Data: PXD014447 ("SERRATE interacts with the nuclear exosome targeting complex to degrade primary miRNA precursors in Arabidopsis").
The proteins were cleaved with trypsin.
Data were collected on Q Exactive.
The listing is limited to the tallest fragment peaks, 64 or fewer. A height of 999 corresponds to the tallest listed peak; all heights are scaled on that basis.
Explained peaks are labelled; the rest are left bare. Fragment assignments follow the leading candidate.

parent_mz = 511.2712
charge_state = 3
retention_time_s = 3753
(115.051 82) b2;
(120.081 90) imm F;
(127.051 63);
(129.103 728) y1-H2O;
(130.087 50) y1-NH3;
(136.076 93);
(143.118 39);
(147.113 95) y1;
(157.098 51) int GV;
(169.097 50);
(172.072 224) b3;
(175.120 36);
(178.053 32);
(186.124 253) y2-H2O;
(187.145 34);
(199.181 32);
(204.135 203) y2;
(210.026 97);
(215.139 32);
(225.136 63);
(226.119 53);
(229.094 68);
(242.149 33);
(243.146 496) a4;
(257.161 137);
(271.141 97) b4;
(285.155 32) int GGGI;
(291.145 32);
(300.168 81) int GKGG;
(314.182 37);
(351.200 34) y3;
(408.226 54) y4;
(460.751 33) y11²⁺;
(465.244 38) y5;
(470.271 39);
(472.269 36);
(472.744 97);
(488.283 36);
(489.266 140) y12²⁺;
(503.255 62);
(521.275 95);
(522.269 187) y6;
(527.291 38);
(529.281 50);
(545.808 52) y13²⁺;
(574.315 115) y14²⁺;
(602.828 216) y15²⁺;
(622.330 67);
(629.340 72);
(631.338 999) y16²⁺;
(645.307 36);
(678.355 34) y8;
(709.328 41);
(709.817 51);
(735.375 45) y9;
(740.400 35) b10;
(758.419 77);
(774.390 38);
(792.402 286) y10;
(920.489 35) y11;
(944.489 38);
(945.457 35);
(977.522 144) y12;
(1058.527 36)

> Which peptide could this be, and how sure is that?
GGGVGGGIGKGGGVGGGFGK
P(correct): 0.99